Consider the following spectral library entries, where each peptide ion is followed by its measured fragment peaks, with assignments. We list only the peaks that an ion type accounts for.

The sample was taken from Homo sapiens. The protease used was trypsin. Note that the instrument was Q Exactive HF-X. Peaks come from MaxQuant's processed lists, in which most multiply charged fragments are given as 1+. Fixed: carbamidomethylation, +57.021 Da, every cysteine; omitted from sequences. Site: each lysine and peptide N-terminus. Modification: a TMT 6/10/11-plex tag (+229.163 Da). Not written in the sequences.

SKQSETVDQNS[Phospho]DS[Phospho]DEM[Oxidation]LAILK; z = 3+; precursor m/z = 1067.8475
230.17 49 tag ion
317.20 4 b1
376.28 53 y1
489.36 56 y2
602.44 38 y3
673.48 37 y4
774.52 4 a3
786.57 20 y5
802.52 9 b3
869.60 10 y6-CH4SO
889.55 6 b4
990.60 8 a5
998.65 6 y7-CH4SO
1018.59 25 b5
1091.65 8 a6
1101.63 4 b6-H2O
1119.64 31 b6
1190.72 8 a7
1200.70 6 b7-H2O
1218.71 21 b7
1315.73 11 b8-H2O
1333.74 100 b8
1433.80 6 a9
1461.80 25 b9
1557.83 4 b10-H2O
1575.84 20 b10
1644.86 7 b11-H3PO4
1759.89 10 b12-H3PO4
Estimated probability: 0.99

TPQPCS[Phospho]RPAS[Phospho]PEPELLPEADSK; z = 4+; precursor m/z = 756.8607
102.05 3 Imm-E
199.11 44 PE-CO internal
226.12 4 PQ internal
227.10 65 PE internal
230.17 32 tag ion
298.14 12 PEA internal
303.22 10 a1
331.22 36 b1
340.19 16 PEL internal
376.28 18 y1
413.17 7 PEAD internal
445.30 4 y2-H2O
453.20 2 PEPE internal
528.33 3 a3
556.33 15 b3
578.34 28 y3
649.37 43 y4
760.40 4 y5-H2O
778.42 20 y5
857.46 9 y6-H2O
875.47 100 y6
988.55 3 y7
1038.54 8 b7-H3PO4
1136.51 4 b7
1206.63 4 b9-H3PO4
1373.62 14 b10-H3PO4
1599.72 26 b12-H3PO4
1697.70 10 b12
1825.82 18 b14-H3PO4
1923.79 5 b14
1938.90 10 b15-H3PO4
2051.99 3 b16-H3PO4
Estimated probability: 0.99